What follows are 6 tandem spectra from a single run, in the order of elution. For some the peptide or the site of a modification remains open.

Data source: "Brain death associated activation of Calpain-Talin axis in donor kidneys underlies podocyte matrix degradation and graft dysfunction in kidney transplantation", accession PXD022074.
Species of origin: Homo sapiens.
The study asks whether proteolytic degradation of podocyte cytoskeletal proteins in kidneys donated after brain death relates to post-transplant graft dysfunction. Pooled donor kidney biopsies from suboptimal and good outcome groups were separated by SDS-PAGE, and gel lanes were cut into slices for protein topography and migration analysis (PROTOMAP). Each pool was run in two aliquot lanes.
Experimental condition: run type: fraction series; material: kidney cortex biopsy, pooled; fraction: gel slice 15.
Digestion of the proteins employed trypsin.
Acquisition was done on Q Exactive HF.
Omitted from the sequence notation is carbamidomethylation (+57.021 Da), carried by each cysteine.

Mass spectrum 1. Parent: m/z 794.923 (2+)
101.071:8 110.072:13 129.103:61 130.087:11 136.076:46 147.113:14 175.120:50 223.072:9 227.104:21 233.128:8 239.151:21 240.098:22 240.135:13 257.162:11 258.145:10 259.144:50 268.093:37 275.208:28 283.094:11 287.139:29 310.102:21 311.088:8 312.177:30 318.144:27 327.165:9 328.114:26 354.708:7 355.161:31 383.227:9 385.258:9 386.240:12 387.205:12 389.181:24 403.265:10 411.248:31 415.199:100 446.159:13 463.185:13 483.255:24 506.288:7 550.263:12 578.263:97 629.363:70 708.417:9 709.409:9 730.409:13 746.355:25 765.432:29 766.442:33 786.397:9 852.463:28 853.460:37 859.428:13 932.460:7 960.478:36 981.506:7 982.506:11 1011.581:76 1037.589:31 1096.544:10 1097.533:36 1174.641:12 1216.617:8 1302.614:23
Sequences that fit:
* [+26.0157]-PYQYPALTPEQKK 90%
Matched intensity: 57%; Stretches of unproven order: P1-Y2, P5-A6, P9-E10
Peak annotations:
  415.199 b3+
  578.263 b4+
  1011.581 y9+
  629.363 y5+
  129.103 y1-H2O+
  259.144 a2+
  136.076 imm(Y)
  960.478 b8+
  355.161 int(PEQ)
  287.139 b2+
  275.208 y2+
  746.355 b6+
  483.255 int(PEQK)
  389.181 int(QYP)
  227.104 int(PE)
  147.113 y1+
  859.428 b7+
  730.409 y6+
  550.263 a4+
  1174.641 y10+
  387.205 a3+
  386.240 y3-NH3+
  130.087 y1-NH3+
  257.162 int(QK)
  403.265 y3+
  786.397 precursor-NH3++
  385.258 y3-H2O+
  383.227 int(PALT)
  101.071 imm(Q)
  506.288 y9++

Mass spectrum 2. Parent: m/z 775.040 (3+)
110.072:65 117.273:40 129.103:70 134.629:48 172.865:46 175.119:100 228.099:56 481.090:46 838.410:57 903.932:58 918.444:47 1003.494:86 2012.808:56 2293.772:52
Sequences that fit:
* GSTAAQMSQALCLYKDGDIHR with an M+1 precursor 60%
* none of these 40%
Peak annotations:
  175.119 y1+
  1003.494 y8+
  110.072 imm(H)
  903.932 y15++
  838.410 y14++
  228.099 b3-H2O+

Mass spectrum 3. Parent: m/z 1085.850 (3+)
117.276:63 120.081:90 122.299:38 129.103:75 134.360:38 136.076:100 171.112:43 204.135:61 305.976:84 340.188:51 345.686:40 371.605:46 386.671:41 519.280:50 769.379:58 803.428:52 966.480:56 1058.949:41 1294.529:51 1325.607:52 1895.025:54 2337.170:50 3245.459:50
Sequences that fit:
* EAGVLMYRDYPLELFMAQCYGNISDLGK with an M+2 precursor 60%
* none of these 40%
Peak annotations:
  136.076 imm(Y)
  120.081 imm(F)
  129.103 y1-H2O+
  204.135 y2+
  769.379 b13++
  966.480 y9+
  1325.607 y12+
  803.428 y8+
  340.188 int(PLE)
  519.280 y5+
  171.112 int(LG)

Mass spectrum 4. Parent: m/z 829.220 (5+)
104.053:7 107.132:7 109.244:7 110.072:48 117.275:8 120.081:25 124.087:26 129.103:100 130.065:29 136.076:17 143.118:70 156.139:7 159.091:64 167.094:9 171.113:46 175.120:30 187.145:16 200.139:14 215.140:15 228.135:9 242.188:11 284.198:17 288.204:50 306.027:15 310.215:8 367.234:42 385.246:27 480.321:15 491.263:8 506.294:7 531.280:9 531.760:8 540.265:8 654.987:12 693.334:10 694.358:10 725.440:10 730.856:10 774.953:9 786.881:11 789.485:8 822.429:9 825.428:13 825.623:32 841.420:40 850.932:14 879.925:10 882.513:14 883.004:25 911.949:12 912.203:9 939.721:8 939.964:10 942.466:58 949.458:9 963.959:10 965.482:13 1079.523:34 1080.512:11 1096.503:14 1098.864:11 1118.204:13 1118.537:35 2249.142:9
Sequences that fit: unknown

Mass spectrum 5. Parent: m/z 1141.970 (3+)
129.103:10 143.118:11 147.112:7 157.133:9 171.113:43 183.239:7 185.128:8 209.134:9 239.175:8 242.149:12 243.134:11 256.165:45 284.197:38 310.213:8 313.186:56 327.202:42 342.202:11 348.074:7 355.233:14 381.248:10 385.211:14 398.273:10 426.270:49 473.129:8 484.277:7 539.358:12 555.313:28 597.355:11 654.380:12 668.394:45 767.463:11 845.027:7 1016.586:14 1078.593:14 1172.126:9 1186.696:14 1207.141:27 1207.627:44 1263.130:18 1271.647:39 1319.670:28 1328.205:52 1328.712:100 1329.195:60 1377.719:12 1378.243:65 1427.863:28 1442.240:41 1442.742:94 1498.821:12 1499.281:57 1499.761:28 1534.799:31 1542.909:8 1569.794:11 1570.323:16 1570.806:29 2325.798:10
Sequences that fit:
* VAIAALEVLEEEN[+0.9840]LAENADKLGIILRNELMK with an M+1 precursor 45%
* VAIAALEVLEEENLAEN[+0.9840]ADKLGIILRNELMK with an M+1 precursor 45%
Peak annotations under the best match:
  1328.712 y23++
  1442.742 y25++
  1378.243 y24++
  1499.281 y26++
  426.270 b5+
  256.165 int(AIA)
  668.394 b7+
  1207.627 y21++
  171.113 b2+
  327.202 int(AIAA)
  284.197 b3+
  1534.799 y27++
  1319.670 y23-H2O++
  1427.863 y12+
  1263.130 y22-H2O++
  1570.323 y28++
  355.233 b4+
  1078.593 y19++
  1186.696 y10+
  1016.586 y8+
  539.358 b6+
  143.118 a2+
  243.134 int(LE)
  342.202 int(LEV)
  767.463 b8+
  129.103 y1-H2O+
  398.273 a5+
  157.133 int(AI-CO)
  1542.909 y13+
  185.128 int(AI)
  147.112 y1+

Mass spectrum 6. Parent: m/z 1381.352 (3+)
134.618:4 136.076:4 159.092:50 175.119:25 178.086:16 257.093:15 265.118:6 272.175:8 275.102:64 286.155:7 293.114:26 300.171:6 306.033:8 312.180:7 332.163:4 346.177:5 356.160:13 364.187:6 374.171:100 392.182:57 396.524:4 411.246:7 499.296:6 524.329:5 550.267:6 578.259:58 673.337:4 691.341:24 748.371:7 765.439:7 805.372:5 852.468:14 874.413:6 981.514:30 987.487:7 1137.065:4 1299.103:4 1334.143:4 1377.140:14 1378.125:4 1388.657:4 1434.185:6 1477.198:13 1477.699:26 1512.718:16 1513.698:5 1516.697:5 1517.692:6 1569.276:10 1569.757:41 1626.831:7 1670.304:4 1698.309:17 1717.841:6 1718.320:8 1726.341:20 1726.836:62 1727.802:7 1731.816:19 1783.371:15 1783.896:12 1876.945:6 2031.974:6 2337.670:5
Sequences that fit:
* [+42.0106]-YSVWIGGSILASLSTFQQMWISKQEYDESGPSIVHR 85%
* none of these 15%
Matched intensity: 78%; Stretches of unproven order: Y1-S2, S8-I9, S12-L13, S14-I21, S22-K23, E25-D27, P31-S32
Peak annotations:
  374.171 b3-H2O+
  275.102 b2-H2O+
  1726.836 y31++ isotope
  578.259 b4+
  392.182 b3+
  159.092 imm(W)
  981.514 y9+
  1477.699 y25++ isotope
  293.114 b2+
  175.119 y1+
  691.341 b5+
  1726.341 y31++
  1731.816 y15+
  1512.718 y26++
  178.086 a1+
  1377.140 y23++
  852.468 y8+
  1477.198 y25++
  1569.276 y27++
  272.175 int(WI-CO)
  748.371 b6+
  312.180 y2+
  765.439 y7+
  987.487 b9-H2O+
  411.246 y3+
  286.155 int(VW)
  874.413 b8-H2O+
  300.171 int(WI)
  550.267 a4+
  364.187 a3+
  1717.841 b30++
  1517.692 y13+ isotope
  265.118 a2+
  1516.697 y13+
  805.372 b7+
  524.329 y4+
  673.337 b5-H2O+
  1388.657 y12+
  136.076 imm(Y)